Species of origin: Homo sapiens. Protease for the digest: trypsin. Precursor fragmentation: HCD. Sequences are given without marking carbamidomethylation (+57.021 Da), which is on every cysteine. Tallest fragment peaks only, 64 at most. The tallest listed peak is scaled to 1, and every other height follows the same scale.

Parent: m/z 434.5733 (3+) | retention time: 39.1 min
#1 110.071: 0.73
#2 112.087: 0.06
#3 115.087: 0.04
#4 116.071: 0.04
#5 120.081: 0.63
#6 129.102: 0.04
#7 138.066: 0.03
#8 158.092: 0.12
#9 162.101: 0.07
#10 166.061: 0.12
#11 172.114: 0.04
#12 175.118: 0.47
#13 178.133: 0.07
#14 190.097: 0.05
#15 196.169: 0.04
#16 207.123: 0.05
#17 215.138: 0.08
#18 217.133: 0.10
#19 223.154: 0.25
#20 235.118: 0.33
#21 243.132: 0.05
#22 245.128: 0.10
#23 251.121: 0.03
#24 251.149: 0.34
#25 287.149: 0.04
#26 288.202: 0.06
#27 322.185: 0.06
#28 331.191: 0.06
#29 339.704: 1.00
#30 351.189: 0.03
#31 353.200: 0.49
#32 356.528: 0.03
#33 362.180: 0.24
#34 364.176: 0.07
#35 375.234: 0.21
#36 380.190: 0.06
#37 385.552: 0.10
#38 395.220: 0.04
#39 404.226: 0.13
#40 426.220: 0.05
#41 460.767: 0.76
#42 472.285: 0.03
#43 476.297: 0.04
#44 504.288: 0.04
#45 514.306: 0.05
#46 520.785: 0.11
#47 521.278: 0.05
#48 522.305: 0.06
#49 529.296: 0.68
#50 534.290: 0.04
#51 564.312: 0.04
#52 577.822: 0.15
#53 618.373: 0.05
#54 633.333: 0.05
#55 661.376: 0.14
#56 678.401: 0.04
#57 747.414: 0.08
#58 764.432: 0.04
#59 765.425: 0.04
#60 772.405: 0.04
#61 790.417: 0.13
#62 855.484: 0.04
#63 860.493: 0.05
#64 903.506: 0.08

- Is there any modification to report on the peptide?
  The answer is no.

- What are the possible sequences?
  FPHLEFRSIR
Certainty: secure, 99%

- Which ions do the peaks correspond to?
  immonium H = 110.071, immonium R-NH3 = 112.087, immonium F = 120.081, y1-NH3 = 158.092, y1 = 175.118, int PH-CO = 207.123, int LE-CO = 215.138, a2 = 217.133, int HL-CO = 223.154, int PH = 235.118, int LE = 243.132, b2 = 245.128, int HL = 251.149, y2 = 288.202, y5-NH3 2+ = 331.191, y5 2+ = 339.704, y8 3+ = 353.200, int HLE-H2O = 362.180, b3-H2O = 364.176, y3 = 375.234, int HLE = 380.190, y9 3+ = 385.552, y6-H2O 2+ = 395.220, y6 2+ = 404.226, y7 2+ = 460.767, int FRSI = 504.288, y4-NH3 = 514.306, y8-NH3 2+ = 520.785, y8 2+ = 529.296, y9 2+ = 577.822, y5-NH3 = 661.376, y5 = 678.401, y6-NH3 = 790.417, y7-NH3 = 903.506